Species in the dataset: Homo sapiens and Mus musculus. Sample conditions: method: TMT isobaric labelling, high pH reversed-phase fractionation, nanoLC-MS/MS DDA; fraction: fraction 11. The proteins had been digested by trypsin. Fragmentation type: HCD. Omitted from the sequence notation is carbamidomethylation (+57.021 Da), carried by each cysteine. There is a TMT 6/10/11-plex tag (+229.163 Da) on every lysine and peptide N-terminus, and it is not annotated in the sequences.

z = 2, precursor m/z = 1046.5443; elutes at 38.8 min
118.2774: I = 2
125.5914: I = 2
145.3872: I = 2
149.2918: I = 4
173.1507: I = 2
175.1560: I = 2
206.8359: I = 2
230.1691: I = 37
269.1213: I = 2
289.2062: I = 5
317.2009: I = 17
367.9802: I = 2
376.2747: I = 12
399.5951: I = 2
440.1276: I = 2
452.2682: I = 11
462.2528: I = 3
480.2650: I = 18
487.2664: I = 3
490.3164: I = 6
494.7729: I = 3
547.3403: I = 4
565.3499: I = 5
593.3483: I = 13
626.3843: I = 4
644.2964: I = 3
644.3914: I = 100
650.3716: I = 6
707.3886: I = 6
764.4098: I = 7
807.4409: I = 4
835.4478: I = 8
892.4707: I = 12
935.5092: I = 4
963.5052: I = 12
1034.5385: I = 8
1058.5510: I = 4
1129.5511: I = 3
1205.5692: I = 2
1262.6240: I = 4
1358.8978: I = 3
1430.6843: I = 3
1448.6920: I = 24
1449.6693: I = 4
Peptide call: SYLGGGAGAAGGGGADPGNK
Confidence: 99%
Modifications: only the fixed ones | Elemental formula: C83[13C]8H144N24[15N]2O30 | Error: -0.5 ppm | Bonds covered: 15 of 19 | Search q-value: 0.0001 | Observed mass: 2091.074 Da | Stretches of unproven order: A15-D16
Fragment matches: 230.1691 intact tag, 269.1213 internal-PGN, 289.2062 a1, 317.2009 b1, 376.2747 y1, 452.2682 a2, 462.2528 b2-H2O, 480.2650 b2, 490.3164 y2, 547.3403 y3, 565.3499 a3, 593.3483 b3, 626.3843 y4-H2O, 644.3914 y4, 650.3716 b4, 707.3886 b5, 764.4098 b6, 835.4478 b7, 892.4707 b8, 935.5092 a9, 963.5052 b9, 1034.5385 b10, 1262.6240 b14, 1430.6843 b16-H2O, 1448.6920 b16